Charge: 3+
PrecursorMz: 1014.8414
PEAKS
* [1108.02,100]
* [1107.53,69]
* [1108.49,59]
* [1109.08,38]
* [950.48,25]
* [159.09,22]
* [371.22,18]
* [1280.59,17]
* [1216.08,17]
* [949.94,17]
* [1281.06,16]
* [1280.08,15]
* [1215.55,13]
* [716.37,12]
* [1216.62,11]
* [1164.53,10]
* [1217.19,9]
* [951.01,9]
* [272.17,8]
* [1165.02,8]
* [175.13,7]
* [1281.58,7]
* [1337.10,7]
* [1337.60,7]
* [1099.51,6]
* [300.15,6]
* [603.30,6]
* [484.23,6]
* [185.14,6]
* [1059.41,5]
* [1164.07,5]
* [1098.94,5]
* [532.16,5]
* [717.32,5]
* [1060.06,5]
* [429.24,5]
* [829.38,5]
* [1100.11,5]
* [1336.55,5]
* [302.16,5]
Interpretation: AIWIECLPSMPSPAGSQELSSRGEEIVR
Confidence: high, 90%
PTMs: none
Chemical formula: C131H212N36O43S2
Monoisotopic mass: 3041.4950 Da
Precursor mass error: +2.4 ppm
Order not fixed by the main ion series: A1-I2, S9-M10, P11-V27
Annotated peaks: 159.09 is W immonium, 175.13 is y1, 185.14 is b2, 371.22 is b3, 484.23 is b4, 716.37 is b6, 717.32 is b6 isotope, 829.38 is b7, 950.48 is y18^2, 1059.41 is y20^2, 1108.02 is y21^2, 1164.53 is y22^2, 1216.08 is y23^2, 1280.59 is y24^2, 1337.10 is y25^2

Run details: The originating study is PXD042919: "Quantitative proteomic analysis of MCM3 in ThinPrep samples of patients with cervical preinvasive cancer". Material from Homo sapiens was analysed. Digestion: trypsin. The fragment scans are low resolution (about ±0.5 m/z).